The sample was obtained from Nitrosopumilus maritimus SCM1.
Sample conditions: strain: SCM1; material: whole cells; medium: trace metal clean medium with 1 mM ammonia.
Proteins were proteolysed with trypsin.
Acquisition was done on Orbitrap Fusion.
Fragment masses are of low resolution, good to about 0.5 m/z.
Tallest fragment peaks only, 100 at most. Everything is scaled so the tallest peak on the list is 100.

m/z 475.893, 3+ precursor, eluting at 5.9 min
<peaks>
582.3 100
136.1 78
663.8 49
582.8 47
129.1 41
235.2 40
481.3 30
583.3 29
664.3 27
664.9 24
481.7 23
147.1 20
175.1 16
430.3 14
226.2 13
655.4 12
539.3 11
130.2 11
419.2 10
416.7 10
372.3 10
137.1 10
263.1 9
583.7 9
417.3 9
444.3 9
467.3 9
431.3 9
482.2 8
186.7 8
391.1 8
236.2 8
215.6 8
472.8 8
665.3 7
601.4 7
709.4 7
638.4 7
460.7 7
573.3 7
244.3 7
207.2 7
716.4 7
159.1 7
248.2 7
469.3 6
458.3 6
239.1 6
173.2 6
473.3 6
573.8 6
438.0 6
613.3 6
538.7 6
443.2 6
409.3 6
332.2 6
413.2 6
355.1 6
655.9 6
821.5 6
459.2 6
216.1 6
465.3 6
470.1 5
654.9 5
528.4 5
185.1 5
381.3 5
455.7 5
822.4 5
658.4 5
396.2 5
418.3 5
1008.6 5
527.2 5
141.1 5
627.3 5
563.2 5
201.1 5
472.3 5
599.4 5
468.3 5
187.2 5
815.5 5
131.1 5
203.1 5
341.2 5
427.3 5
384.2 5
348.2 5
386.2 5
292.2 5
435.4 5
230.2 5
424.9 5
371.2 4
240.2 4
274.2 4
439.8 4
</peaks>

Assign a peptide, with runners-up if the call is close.
VYSDESEADVRR
Match probability: 99%

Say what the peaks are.
y10(2+) = 582.3; imm. Y = 136.1; y11(2+) = 663.8; a2 = 235.2; y8(2+) = 481.3; y1 = 175.1; y3 = 430.3; y7(2+) = 416.7; b2 = 263.1; b4 = 465.3